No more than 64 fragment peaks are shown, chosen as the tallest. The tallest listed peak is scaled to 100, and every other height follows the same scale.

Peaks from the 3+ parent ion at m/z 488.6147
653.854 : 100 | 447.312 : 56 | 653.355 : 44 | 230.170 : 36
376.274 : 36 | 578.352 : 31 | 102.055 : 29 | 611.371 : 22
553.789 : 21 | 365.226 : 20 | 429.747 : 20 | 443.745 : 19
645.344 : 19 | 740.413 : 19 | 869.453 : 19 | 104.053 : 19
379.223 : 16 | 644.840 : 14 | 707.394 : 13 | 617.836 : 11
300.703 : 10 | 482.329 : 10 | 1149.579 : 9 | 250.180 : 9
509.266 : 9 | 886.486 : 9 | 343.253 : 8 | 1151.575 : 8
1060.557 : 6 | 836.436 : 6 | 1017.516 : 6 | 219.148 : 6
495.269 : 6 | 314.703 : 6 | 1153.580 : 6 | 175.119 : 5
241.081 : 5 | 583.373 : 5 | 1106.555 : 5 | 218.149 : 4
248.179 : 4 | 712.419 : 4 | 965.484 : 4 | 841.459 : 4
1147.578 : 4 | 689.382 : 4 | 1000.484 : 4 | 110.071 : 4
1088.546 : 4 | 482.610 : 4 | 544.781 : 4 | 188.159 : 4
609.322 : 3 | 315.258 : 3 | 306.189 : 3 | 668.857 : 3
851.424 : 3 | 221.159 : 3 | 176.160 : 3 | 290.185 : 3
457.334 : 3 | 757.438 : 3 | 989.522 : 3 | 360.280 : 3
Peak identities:
102.055,Imm-E
104.053,Imm-M
230.170,cleaved tag
250.180,b2^2
306.189,b3-17^2
314.703,b3^2
315.258,a1
343.253,b1
376.274,y1
379.223,b4^2
443.745,b5^2
447.312,y2
482.329,b2-17
482.610,prec-18^3
509.266,b6^2
544.781,b7^2
578.352,y3
611.371,b3-17
689.382,y4-18
707.394,y4
740.413,b4-17
757.438,b4
836.436,y5
869.453,b5-17
886.486,b5
965.484,y6
989.522,a6
1017.516,b6
Candidate sequences:
1. (tmt)-IREEEMAK(tmt): 0.99
Monoisotopic mass: 1462.8219 Da
Mass error: +0.2 ppm
Intensity explained: 52%
From protein: MAP7 domain containing 3 (MAP7D3, A0A8V0YXG0)
Protein's organism: Gallus gallus

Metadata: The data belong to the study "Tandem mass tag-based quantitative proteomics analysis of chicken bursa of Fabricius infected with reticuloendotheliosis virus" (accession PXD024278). The biological material was derived from Gallus gallus. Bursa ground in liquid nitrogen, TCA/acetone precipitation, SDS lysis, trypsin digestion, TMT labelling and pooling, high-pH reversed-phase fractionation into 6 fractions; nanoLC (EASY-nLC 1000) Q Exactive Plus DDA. Experimental condition: strain: specific-pathogen-free chicken; material: bursa of Fabricius; fraction: 5. Proteins were digested with trypsin. Fragmentation: HCD; instrument: Q Exactive Plus.